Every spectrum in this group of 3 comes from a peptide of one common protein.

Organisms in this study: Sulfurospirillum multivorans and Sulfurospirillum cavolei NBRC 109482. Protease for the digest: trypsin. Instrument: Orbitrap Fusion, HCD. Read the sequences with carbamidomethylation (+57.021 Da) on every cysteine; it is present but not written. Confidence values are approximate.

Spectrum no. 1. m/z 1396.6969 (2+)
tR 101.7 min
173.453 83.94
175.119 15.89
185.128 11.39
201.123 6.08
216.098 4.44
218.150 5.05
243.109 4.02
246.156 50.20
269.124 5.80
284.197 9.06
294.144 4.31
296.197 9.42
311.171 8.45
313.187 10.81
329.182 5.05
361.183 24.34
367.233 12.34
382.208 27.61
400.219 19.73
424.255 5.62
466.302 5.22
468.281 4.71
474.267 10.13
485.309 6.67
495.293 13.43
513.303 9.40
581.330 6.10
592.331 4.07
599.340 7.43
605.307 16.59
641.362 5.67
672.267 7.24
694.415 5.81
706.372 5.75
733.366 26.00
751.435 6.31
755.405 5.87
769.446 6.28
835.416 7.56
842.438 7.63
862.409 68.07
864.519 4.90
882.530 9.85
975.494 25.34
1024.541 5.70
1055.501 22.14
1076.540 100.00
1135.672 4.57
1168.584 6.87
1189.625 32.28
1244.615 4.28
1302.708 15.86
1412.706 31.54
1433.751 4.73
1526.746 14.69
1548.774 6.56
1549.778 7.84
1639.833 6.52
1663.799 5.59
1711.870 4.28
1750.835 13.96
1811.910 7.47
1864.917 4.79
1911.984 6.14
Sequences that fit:
- IAQSIQNSSLSDDMLITIEQMIDAR, 0.99
Ion assignments:
173.453 83.94 <?>
175.119 15.89 <y(1)>
185.128 11.39 <b(2)>
201.123 6.08 <int(SI)>
216.098 4.44 <int(QS)>
218.150 5.05 <?>
243.109 4.02 <int(QN)>
246.156 50.20 <y(2)>
269.124 5.80 <?>
284.197 9.06 <?>
294.144 4.31 <?>
296.197 9.42 <?>
311.171 8.45 <int(QSI-H2O)>
313.187 10.81 <b(3)>
329.182 5.05 <int(QSI)>
361.183 24.34 <y(3)>
367.233 12.34 <?>
382.208 27.61 <b(4)-H2O>
400.219 19.73 <b(4)>
424.255 5.62 <?>
466.302 5.22 <?>
468.281 4.71 <?>
474.267 10.13 <y(4)>
485.309 6.67 <a(5)>
495.293 13.43 <b(5)-H2O>
513.303 9.40 <b(5)>
581.330 6.10 <?>
592.331 4.07 <?>
599.340 7.43 <?>
605.307 16.59 <y(5)>
641.362 5.67 <b(6)>
672.267 7.24 <?>
694.415 5.81 <?>
706.372 5.75 <?>
733.366 26.00 <y(6)>
751.435 6.31 <?>
755.405 5.87 <b(7)>
769.446 6.28 <?>
835.416 7.56 <?>
842.438 7.63 <b(8)>
862.409 68.07 <y(7)>
864.519 4.90 <?>
882.530 9.85 <?>
975.494 25.34 <y(8)>
1024.541 5.70 <b(10)-H2O>
1055.501 22.14 <?>
1076.540 100.00 <y(9)>
1135.672 4.57 <?>
1168.584 6.87 <?>
1189.625 32.28 <y(10)>
1244.615 4.28 <b(12)>
1302.708 15.86 <y(11)>
1412.706 31.54 <?>
1433.751 4.73 <y(12)>
1526.746 14.69 <?>
1548.774 6.56 <y(13)>
1549.778 7.84 <y(13) iso1>
1639.833 6.52 <?>
1663.799 5.59 <y(14)>
1711.870 4.28 <?>
1750.835 13.96 <y(15)>
1811.910 7.47 <?>
1864.917 4.79 <?>
1911.984 6.14 <?>
Probable co-eluting peptide: ALVLNSIGLVTALNPFIGYENSTSVAK [z=2] - y(2) = 218.150 | b(3) = 284.197 | y(6) = 592.331 | y(7) = 706.372 | y(8) = 835.416 | y(10) = 1055.501 | y(11) = 1168.584 | y(13) = 1412.706 | y(14) = 1526.746 | y(15) = 1639.833 | y(17) = 1811.910

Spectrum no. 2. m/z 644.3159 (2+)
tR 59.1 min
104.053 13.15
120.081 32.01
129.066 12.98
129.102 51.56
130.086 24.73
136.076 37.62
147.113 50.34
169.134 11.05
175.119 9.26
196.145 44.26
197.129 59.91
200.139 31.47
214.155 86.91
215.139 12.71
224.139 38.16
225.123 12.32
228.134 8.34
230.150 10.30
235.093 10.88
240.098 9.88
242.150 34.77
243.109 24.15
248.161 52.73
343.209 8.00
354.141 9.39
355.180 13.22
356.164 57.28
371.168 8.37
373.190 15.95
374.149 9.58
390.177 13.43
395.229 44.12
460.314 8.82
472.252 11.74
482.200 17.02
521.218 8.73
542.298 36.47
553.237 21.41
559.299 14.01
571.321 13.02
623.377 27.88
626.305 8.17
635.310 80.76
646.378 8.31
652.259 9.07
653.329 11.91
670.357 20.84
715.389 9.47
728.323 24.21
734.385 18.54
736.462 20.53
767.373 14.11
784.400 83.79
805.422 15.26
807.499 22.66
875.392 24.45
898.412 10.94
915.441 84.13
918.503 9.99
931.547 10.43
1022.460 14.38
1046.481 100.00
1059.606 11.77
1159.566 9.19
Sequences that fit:
- QLMMNQFFTK, 0.99
Ion assignments:
104.053 13.15 <M immonium>
120.081 32.01 <F immonium>
129.066 12.98 <?>
129.102 51.56 <y(1)-H2O>
130.086 24.73 <y(1)-NH3>
136.076 37.62 <?>
147.113 50.34 <y(1)>
169.134 11.05 <?>
175.119 9.26 <?>
196.145 44.26 <?>
197.129 59.91 <?>
200.139 31.47 <?>
214.155 86.91 <a(2)>
215.139 12.71 <?>
224.139 38.16 <b(2)-H2O>
225.123 12.32 <b(2)-NH3>
228.134 8.34 <?>
230.150 10.30 <y(2)-H2O>
235.093 10.88 <?>
240.098 9.88 <?>
242.150 34.77 <b(2)>
243.109 24.15 <int(NQ)>
248.161 52.73 <y(2)>
343.209 8.00 <?>
354.141 9.39 <?>
355.180 13.22 <b(3)-H2O>
356.164 57.28 <b(3)-NH3>
371.168 8.37 <?>
373.190 15.95 <b(3)>
374.149 9.58 <int(MNQ)>
390.177 13.43 <int(NQF)>
395.229 44.12 <y(3)>
460.314 8.82 <?>
472.252 11.74 <?>
482.200 17.02 <?>
521.218 8.73 <int(MNQF)>
542.298 36.47 <y(4)>
553.237 21.41 <?>
559.299 14.01 <?>
571.321 13.02 <?>
623.377 27.88 <?>
626.305 8.17 <?>
635.310 80.76 <p-H2O 2+>
646.378 8.31 <?>
652.259 9.07 <?>
653.329 11.91 <y(5)-NH3>
670.357 20.84 <y(5)>
715.389 9.47 <?>
728.323 24.21 <b(6)-H2O>
734.385 18.54 <?>
736.462 20.53 <?>
767.373 14.11 <y(6)-NH3>
784.400 83.79 <y(6)>
805.422 15.26 <?>
807.499 22.66 <?>
875.392 24.45 <b(7)-H2O>
898.412 10.94 <y(7)-NH3>
915.441 84.13 <y(7)>
918.503 9.99 <?>
931.547 10.43 <?>
1022.460 14.38 <b(8)-H2O>
1046.481 100.00 <y(8)>
1059.606 11.77 <?>
1159.566 9.19 <y(9)>

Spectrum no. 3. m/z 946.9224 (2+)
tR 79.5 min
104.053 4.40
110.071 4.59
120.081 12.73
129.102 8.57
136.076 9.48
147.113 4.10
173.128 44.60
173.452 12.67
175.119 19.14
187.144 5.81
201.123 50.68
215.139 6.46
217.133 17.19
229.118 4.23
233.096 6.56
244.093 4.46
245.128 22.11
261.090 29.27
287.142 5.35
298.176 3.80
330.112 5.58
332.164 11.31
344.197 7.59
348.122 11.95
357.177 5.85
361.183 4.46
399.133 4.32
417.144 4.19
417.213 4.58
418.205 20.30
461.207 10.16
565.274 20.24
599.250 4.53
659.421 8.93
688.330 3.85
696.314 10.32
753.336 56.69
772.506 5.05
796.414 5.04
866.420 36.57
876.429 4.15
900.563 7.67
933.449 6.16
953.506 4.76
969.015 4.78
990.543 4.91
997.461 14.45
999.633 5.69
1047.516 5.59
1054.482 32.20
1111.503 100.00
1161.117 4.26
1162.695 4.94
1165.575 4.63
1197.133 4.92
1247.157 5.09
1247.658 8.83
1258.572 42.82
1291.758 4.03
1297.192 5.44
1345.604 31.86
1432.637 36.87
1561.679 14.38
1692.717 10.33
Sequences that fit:
- TVMESSFGGMLGMFGGER, 0.99
Ion assignments:
104.053 4.40 <M immonium>
110.071 4.59 <?>
120.081 12.73 <F immonium>
129.102 8.57 <?>
136.076 9.48 <?>
147.113 4.10 <?>
173.128 44.60 <a(2)>
173.452 12.67 <?>
175.119 19.14 <y(1)>
187.144 5.81 <?>
201.123 50.68 <b(2)>
215.139 6.46 <?>
217.133 17.19 <?>
229.118 4.23 <?>
233.096 6.56 <int(ME-CO)>
244.093 4.46 <int(GGE)>
245.128 22.11 <?>
261.090 29.27 <int(ME)>
287.142 5.35 <?>
298.176 3.80 <?>
330.112 5.58 <int(MES-H2O)>
332.164 11.31 <b(3)>
344.197 7.59 <?>
348.122 11.95 <int(MES)>
357.177 5.85 <?>
361.183 4.46 <y(3)>
399.133 4.32 <?>
417.144 4.19 <?>
417.213 4.58 <?>
418.205 20.30 <y(4)>
461.207 10.16 <b(4)>
565.274 20.24 <y(5)>
599.250 4.53 <?>
659.421 8.93 <?>
688.330 3.85 <?>
696.314 10.32 <y(6)>
753.336 56.69 <y(7)>
772.506 5.05 <?>
796.414 5.04 <?>
866.420 36.57 <y(8)>
876.429 4.15 <?>
900.563 7.67 <?>
933.449 6.16 <?>
953.506 4.76 <?>
969.015 4.78 <?>
990.543 4.91 <?>
997.461 14.45 <y(9)>
999.633 5.69 <?>
1047.516 5.59 <?>
1054.482 32.20 <y(10)>
1111.503 100.00 <y(11)>
1161.117 4.26 <?>
1162.695 4.94 <?>
1165.575 4.63 <?>
1197.133 4.92 <?>
1247.157 5.09 <?>
1247.658 8.83 <?>
1258.572 42.82 <y(12)>
1291.758 4.03 <?>
1297.192 5.44 <?>
1345.604 31.86 <y(13)>
1432.637 36.87 <y(14)>
1561.679 14.38 <y(15)>
1692.717 10.33 <y(16)>

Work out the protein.
Membrane protein (SMUL_1606, A0AA86ALW6, Sulfurospirillum multivorans).

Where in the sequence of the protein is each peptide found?
QLMMNQFFTK (78-87), TVMESSFGGMLGMFGGER (122-139), IAQSIQNSSLSDDMLITIEQMIDAR (169-193).

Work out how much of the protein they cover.
Coverage: 53 of 236 residues, 22%.